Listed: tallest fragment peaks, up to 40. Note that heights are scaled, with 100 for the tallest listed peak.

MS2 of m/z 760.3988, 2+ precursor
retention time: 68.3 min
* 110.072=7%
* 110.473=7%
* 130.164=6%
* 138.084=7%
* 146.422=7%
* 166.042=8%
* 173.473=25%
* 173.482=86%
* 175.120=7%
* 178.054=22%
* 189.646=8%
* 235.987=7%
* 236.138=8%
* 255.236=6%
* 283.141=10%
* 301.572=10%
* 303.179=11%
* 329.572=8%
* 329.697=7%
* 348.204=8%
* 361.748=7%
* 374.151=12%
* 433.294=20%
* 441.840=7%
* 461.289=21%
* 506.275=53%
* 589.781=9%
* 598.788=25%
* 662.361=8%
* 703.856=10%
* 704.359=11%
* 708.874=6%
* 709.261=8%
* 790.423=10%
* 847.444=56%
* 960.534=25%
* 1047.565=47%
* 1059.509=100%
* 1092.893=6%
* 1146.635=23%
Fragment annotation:
175.120  y(1)
303.179  y(3)
1059.509  y(11)
598.788  y(12)++
703.856  y(14)++
461.289  b(4)
589.781  y(12)-H2O++
433.294  a(4)
348.204  internal-PLH
110.072  H immonium
704.359  y(14)++ isotope
Peptide call: IPLHPDLTSAGDAGR
P(correct): 90%
Competing matches: none close
Formula: C65H106N20O22 | Monoisotopic mass: 1518.7791 Da | Error: +2.6 ppm | Bond coverage: 5 of 14 | Source protein: Iron-sulfur cluster carrier protein (DVU_2109, Q72A88) | Residues: 283-297
Likely co-fragmented peptide: VGGC[Carbamidomethyl]VSLGQGVPSFR (2+), giving b(4) 374.151, y(4) 506.275, y(6) 662.361, y(7) 790.423, y(8) 847.444, y(9) 960.534, y(10) 1047.565, y(11) 1146.635

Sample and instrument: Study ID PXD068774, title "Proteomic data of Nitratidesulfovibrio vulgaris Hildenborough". The sample derives from Nitratidesulfovibrio vulgaris str. Hildenborough. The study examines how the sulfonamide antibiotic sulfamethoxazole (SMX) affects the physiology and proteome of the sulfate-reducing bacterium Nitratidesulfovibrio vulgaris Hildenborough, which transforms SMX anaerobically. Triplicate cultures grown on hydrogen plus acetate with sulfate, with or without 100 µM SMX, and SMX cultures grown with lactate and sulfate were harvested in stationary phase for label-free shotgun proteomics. Protease for the digest: trypsin. The peptide ions were fragmented by HCD; the mass spectrometer was Orbitrap Fusion.